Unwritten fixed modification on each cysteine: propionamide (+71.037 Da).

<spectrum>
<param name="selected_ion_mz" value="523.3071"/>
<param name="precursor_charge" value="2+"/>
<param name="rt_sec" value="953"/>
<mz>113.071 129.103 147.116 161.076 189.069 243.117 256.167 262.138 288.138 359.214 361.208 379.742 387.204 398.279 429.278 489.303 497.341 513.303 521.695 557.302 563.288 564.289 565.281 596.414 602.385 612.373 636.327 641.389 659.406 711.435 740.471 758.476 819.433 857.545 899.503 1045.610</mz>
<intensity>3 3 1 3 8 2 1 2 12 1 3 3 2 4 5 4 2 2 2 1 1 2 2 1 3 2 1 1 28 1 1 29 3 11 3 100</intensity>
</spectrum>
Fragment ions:
262.14  y2 +DK
361.21  y3 +V
489.30  y4 +K
602.39  y5 +I
659.41  y6 +G
758.48  y7 +V
379.74  y7^2+
857.55  y8 +V
429.28  y8^2+
189.07  b2 +GM
288.14  b3 +V
387.20  b4 +V
899.50  b9
129.10  y1-18
641.39  y6-18
740.47  y7-18
161.08  a2
359.21  a4
1045.61  parent
256.17  internal VVG
398.28  internal VGIK
Shortlist:
1. GMVVGIKVDK 99%
Molecular formula: C46H84N12O13S; Calculated monoisotopic mass: 1044.6002 Da; Error: -0.5 ppm; Matched intensity: 89%; Cleavages seen: 8 of 9; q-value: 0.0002; Observed mass: 1044.600 Da; Residues the ladder does not order: G1-M2

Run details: The biological material was derived from Dicentrarchus labrax. Recorded for this sample: run type: pooled QC. Proteins were cut into peptides with trypsin. Tandem mass spectra were obtained on TripleTOF 5600.